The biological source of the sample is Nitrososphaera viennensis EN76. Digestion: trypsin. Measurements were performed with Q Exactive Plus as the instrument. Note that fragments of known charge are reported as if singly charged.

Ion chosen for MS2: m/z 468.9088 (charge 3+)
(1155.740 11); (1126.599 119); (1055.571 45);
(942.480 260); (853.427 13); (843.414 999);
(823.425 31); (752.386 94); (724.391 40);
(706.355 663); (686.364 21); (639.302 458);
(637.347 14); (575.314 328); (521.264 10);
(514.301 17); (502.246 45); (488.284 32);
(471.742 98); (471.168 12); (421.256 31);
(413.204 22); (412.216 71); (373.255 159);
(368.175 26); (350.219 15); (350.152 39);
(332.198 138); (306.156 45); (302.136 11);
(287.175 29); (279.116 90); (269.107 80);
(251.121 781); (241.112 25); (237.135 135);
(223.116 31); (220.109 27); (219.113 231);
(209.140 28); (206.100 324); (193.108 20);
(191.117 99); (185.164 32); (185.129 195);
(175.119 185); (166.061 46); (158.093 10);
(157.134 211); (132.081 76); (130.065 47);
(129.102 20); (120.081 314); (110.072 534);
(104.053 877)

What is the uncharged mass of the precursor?
1403.705 Da [(m/z − 1.00728) × 3].

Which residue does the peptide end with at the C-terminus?
Arginine, symbol R.

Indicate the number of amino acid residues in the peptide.
12 amino acid residues.

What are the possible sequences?
MFAIVHMSDVVR
ID confidence: 0.99

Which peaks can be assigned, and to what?
104.053 = imm. M, 110.072 = imm. H, 120.081 = imm. F, 157.134 = internal AI-CO, 158.093 = y1-NH3, 175.119 = y1, 185.129 = internal AI, 191.117 = internal FA-CO, 209.140 = internal VH-CO, 219.113 = internal FA, 237.135 = internal VH, 241.112 = internal HM-CO, 251.121 = a2, 269.107 = internal HM, 279.116 = b2, 302.136 = internal SDV, 332.198 = internal FAI, 350.152 = b3, 350.219 = internal IVH, 368.175 = internal VHM, 373.255 = y3, 413.204 = y7-H2O++, 421.256 = internal AIVH, 471.168 = internal HMSD, 471.742 = y8++, 488.284 = y4, 575.314 = y5, 706.355 = y6, 843.414 = y7, 942.480 = y8, 1055.571 = y9, 1126.599 = y10

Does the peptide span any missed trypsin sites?
No missed sites.

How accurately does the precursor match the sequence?
The calculated m/z equals 468.9091; accordingly, the error equals -0.6 ppm.

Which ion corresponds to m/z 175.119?
m/z: 175.119 | Ion: y1 | Description: the last residue (R), charge 1+